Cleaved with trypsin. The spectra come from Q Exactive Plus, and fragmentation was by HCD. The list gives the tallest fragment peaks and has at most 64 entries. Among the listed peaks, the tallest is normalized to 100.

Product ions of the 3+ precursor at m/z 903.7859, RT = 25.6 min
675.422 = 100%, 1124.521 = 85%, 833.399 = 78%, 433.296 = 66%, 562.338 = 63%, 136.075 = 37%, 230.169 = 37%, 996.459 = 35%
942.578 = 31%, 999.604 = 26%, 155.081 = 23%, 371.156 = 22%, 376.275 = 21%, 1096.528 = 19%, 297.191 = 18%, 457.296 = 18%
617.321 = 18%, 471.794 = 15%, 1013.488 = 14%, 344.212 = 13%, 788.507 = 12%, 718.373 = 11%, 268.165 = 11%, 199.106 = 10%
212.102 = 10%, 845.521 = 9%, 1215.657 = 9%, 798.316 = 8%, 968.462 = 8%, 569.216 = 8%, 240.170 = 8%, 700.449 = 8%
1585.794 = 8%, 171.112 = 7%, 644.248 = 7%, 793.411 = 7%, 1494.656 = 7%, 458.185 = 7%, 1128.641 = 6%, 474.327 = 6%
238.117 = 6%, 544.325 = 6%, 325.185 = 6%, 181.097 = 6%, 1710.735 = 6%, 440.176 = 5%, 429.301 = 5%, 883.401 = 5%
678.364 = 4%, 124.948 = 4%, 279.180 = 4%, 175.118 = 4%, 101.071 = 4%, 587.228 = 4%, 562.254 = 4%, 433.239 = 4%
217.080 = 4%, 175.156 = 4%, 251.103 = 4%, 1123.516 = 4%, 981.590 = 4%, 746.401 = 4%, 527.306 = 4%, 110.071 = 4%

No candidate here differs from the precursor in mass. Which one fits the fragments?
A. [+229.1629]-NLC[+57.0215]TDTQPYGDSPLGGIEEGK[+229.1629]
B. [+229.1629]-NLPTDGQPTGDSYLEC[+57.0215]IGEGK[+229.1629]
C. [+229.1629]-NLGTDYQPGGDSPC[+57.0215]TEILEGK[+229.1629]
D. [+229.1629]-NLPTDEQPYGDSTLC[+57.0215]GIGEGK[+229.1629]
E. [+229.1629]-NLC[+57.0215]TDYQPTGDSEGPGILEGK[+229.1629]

E

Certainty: 99%
Fragment assignments: 101.071 = imm Q, 136.075 = imm Y, 155.081 = int. GP, 171.112 = int. GI, 181.097 = int. PT-H2O, 199.106 = int. PT, 212.102 = int. GPG, 217.080 = int. TD, 230.169 = whole tag, 268.165 = int. PGI, 325.185 = int. GPGI, 344.212 = b1, 371.156 = int. PTGD, 376.275 = y1, 429.301 = a2, 433.296 = y2, 457.296 = b2, 458.185 = int. PTGDS, 471.794 = y7²⁺, 544.325 = y3-H2O, 562.338 = y3, 587.228 = int. PTGDSE, 617.321 = b3, 675.422 = y4, 718.373 = b4, 788.507 = y5, 793.411 = y14²⁺, 833.399 = b5, 845.521 = y6, 942.578 = y7, 968.462 = a6, 981.590 = y8-H2O, 996.459 = b6, 999.604 = y8, 1096.528 = a7, 1124.521 = b7, 1128.641 = y9, 1494.656 = b11, 1710.735 = b13